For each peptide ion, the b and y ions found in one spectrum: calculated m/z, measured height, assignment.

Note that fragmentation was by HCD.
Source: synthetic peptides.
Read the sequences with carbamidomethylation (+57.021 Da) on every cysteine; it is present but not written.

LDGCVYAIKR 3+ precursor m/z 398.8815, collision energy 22
175.119 3 y1
229.118 10 b2
303.214 3 y2
325.703 2 y5++
375.237 3 y6++
416.298 3 y3
455.252 6 y7++
483.763 67 y8++
487.335 8 y4
541.277 100 y9++
650.398 14 y5
749.467 6 y6

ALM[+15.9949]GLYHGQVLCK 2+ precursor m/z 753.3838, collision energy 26
147.113 29 y1
307.143 86 y2
389.185 29 b4
420.228 43 y3
502.269 14 b5
587.805 14 y10++
661.323 100 y11++
704.376 57 y6
717.865 14 y12++
802.392 29 b7
841.435 71 y7
1004.498 71 y8
1086.540 29 b10
1174.604 43 y10
1199.624 43 b11

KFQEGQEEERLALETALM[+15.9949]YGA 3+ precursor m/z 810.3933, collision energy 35
147.076 23 y2
276.171 9 b2
310.140 61 y3
404.229 9 b3
457.175 16 y4
533.272 7 b4
570.259 3 y5
590.293 4 b5
631.294 8 b10++
687.836 9 b11++
718.352 7 b6
723.355 34 b12++
779.897 34 b13++
844.418 45 b14++
894.942 54 b15++
930.460 100 b16++
987.002 38 b17++
1060.520 16 b18++

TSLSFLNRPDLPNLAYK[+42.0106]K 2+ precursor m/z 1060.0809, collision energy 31
147.113 20 y1
189.087 4 b2
317.218 100 y2
389.203 4 b4
480.282 66 y3
551.319 35 y4
664.403 11 y5
728.383 7 b13++
784.925 19 b14++
820.444 8 b15++
865.983 5 y14++
875.499 32 y7
909.499 4 y15++
919.500 24 b8
988.583 23 y8
1131.579 83 b10
1200.662 15 y10
1244.663 41 b11
1356.763 5 y11
1455.759 12 b13
1568.843 14 b14
1639.880 28 b15
1802.944 21 b16

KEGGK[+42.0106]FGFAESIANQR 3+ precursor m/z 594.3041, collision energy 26
175.119 3 y1
244.632 1 y4++
301.174 4 y5++
303.178 6 y2
344.690 3 y6++
345.184 1 b6++
373.695 9 b7++
409.212 3 y7++
417.220 27 y3
444.730 1 y8++
447.229 10 b8++
482.748 11 b9++
488.258 100 y4
542.293 11 b5
547.269 7 b10++
590.785 10 b11++
601.342 30 y5
688.374 64 y6
689.362 17 b6
746.383 22 b7
817.416 39 y7
888.453 18 y8
893.452 32 b8
964.489 22 b9
1035.522 2 y9
1092.543 2 y10
1093.531 11 b10
1180.563 11 b11

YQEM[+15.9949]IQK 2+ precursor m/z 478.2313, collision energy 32
147.113 70 y1
275.171 34 y2
292.129 38 b2
388.255 20 y3
396.700 5 y6++
421.172 6 b3
535.291 17 y4
568.207 8 b4
664.333 100 y5
792.392 33 y6

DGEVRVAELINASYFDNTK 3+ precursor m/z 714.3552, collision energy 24
147.113 1 y1
248.160 3 y2
302.098 4 b3
362.203 5 y3
394.185 4 y6++
401.167 2 b4
428.712 17 b8++
437.701 2 y7++
473.219 4 y8++
477.230 12 y4
485.254 55 b9++
530.241 10 y9++
541.796 22 b10++
557.268 2 b5
586.783 7 y10++
598.817 22 b11++
624.299 41 y5
634.336 47 b12++
643.325 3 y11++
656.336 3 b6
677.852 5 b13++
727.373 8 b7
787.362 49 y6
856.416 47 b8
870.949 2 y15++
874.394 82 y7
945.431 35 y8
969.500 100 b9
1059.474 75 y9
1082.584 37 b10
1172.558 5 y10
1196.627 5 b11
1267.664 1 b12

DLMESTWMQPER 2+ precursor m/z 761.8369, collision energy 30
175.119 17 y1
229.118 63 b2
304.162 2 y2
360.159 22 b3
401.214 86 y3
489.201 15 b4
529.273 34 y4
576.233 4 b5
660.313 60 y5
677.281 2 b6
846.393 58 y6
863.360 2 b7
947.440 45 y7
1034.472 100 y8
1163.515 71 y9
1294.555 23 y10

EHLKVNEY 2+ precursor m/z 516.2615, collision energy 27
182.081 86 y1
267.109 100 b2
311.124 14 y2
361.203 5 b6++
380.193 35 b3
425.167 11 y3
425.725 41 b7++
451.740 78 y7++
524.235 8 y4
607.356 8 b5
652.330 38 y5
721.399 11 b6
765.414 65 y6
850.442 16 b7

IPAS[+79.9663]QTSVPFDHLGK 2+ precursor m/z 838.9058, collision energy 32
147.113 18 y1
204.134 8 y2
211.144 12 b2
282.181 5 b3
317.218 16 y3
454.277 24 y4
569.304 8 y5
614.820 18 y11++
678.286 4 b6
680.800 18 b12++
716.373 6 y6
737.342 8 b13++
782.364 24 y14++
813.425 100 y7
864.386 8 b8
912.494 10 y8
999.526 15 y9
1100.573 19 y10
1223.534 4 b11
1228.632 7 y11